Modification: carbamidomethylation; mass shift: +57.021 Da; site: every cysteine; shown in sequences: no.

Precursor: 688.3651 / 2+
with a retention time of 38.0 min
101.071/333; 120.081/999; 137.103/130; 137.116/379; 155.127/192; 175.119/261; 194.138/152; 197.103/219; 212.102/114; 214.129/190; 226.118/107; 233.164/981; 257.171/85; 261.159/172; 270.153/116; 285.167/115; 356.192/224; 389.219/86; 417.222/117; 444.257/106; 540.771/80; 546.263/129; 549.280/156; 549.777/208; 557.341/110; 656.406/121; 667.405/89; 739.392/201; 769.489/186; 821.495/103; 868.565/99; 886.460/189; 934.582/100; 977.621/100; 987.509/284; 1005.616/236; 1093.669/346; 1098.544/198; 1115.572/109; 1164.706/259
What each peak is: y1 +K[Label:13C(6)15N(2)] = 155.13, y2 +D = 270.15, y3 +F = 417.22, y4 +E = 546.26, y6 +GK[Label:13C(6)15N(2)] = 739.39, y7 +F = 886.46, y8 +T = 987.51, y9 +Q = 1115.57, b2 +FI = 261.16, b3 +Q = 389.22, y1-H2O = 137.12, y9-NH3 = 1098.54, y9-H2O++ = 549.28, y9-NH3++ = 549.78, a2 = 233.16, internal-GK[Label:13C(6)15N(2)] = 194.14, Q immonium = 101.07, F immonium = 120.08
Possible peptides: {"FIQTFGK[Label:13C(6)15N(2)]EFDK[Label:13C(6)15N(2)]": 0.99}
Error: +0.1 ppm | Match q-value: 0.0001

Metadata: This one is from Homo sapiens. The sample: strain: HEK293T; material: nuclear extract pull-down; extract: mononucleosome pull-down, in-gel digest; bait: H2AK119ub1 mononucleosome and unmodified H2A mononucleosome mixed. Digestion of the proteins employed trypsin. How were the spectra acquired? On Q Exactive, using HCD.